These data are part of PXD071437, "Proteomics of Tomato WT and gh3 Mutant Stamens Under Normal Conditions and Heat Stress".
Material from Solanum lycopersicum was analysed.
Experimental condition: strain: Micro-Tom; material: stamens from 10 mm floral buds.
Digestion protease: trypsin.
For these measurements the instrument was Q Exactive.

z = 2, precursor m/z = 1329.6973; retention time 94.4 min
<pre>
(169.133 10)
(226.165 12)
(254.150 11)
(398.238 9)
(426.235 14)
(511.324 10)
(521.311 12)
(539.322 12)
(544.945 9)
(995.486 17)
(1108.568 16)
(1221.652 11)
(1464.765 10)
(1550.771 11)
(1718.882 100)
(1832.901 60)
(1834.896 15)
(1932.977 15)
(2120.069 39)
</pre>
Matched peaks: y9 at 995.486, y10 at 1108.568, y11 at 1221.652, y14 at 1550.771, y16 at 1718.882, y17 at 1832.901, y20 at 2120.069, b5 at 426.235, b6 at 539.322, b6-H2O at 521.311, a6 at 511.324, internal GPV at 254.150
Matches:
  ATGPVISTVNPASNQIIAEVYEASAR (90%)
Modifications: none | Theoretical neutral mass: 2657.3661 Da | Share of listed intensity explained: 80% | Bond coverage: 8 of 25 | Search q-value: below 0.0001 | Precursor neutral mass: 2657.380 Da | Order taken from the database: A1-V5, S7-V9, P11-A12, S13-Q15, A18-R26